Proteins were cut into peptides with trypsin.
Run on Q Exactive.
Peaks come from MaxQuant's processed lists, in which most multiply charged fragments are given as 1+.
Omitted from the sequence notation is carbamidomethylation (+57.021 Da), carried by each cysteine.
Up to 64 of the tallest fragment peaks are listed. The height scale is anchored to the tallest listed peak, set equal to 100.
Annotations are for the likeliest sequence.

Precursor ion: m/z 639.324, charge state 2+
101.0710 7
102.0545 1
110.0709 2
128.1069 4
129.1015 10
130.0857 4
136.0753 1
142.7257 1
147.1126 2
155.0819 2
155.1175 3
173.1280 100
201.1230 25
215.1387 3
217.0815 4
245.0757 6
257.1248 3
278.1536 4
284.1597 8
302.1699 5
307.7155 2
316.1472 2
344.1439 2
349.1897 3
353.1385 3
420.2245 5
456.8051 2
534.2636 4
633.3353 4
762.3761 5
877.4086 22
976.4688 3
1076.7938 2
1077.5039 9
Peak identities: 147.1126 y(1) +K, 278.1536 y(2) +M, 349.1897 y(3) +A, 420.2245 y(4) +A, 534.2636 y(5) +N, 633.3353 y(6) +V, 762.3761 y(7) +E, 877.4086 y(8) +D, 976.4688 y(9) +V, 1077.5039 y(10) +T, 201.1230 b(2) +TV, 302.1699 b(3) +T, 129.1015 y(1)-H2O, 130.0857 y(1)-NH3, 284.1597 b(3)-H2O, 173.1280 a(2), 217.0815 internal DE-CO, 245.0757 internal DE, 257.1248 internal NAA, 316.1472 internal TVD, 344.1439 internal VDE, 102.0545 imm. E
Ranked matches:
  TVTVDEVNAAMK (very high, 99%)
Mods: none
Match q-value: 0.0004
Neutral mass: 1276.633 Da
Order not fixed by the main ion series: T1-V2